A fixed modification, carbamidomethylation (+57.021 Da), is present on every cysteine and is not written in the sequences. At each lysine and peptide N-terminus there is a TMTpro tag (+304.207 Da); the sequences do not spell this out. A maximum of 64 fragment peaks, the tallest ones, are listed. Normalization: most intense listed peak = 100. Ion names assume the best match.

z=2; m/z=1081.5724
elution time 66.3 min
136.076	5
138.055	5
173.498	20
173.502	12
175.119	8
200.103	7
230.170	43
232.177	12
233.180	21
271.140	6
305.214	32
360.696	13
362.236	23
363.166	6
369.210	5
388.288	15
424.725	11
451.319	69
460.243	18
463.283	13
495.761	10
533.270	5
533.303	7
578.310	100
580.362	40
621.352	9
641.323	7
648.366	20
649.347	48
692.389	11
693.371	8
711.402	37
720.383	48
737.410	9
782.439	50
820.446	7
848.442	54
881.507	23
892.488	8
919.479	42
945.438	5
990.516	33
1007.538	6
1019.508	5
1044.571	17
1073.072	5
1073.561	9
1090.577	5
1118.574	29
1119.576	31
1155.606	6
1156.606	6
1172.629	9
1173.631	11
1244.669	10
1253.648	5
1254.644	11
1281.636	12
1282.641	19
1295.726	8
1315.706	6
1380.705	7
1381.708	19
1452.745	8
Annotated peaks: 451.319 y1 +K | 580.362 y2 +E | 711.402 y3 +M | 782.439 y4 +A | 881.507 y5 +V | 1044.571 y6 +Y | 1172.629 y7 +Q | 362.236 b1 +G | 463.283 b2 +T | 578.310 b3 +D | 649.347 b4 +A | 720.383 b5 +A | 848.442 b6 +Q | 919.479 b7 +A | 990.516 b8 +A | 1118.574 b9 +Q | 1281.636 b10 +Y | 1380.705 b11 +V | 1155.606 y7-NH3 | 621.352 a4 | 692.389 a5 | 820.446 a6 | 1090.577 a9 | 1253.648 a10 | 200.103 internal-AQ | 271.140 internal-AAQ | 363.166 internal-AQY | 136.076 imm Y | 305.214 intact tag | 1119.576 b9 13C | 1156.606 y7-NH3 13C | 1173.631 y7 13C
ID: GTDAAQAAQYVAMEK
Certainty: 99%
PTMs: only the fixed ones | Formula: C81[13C]14H154N20[15N]4O30S | Monoisotopic mass: 2161.1334 Da | Precursor mass error: -1.5 ppm | Backbone bonds with an ion: 14 of 14 | Precursor neutral mass: 2161.130 Da | Order not fixed by the main ion series: none

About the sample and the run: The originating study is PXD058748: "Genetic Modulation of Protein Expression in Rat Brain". This sample is of Rattus norvegicus origin. Protease: trypsin. Acquisition details: instrument Orbitrap Fusion, fragmentation HCD.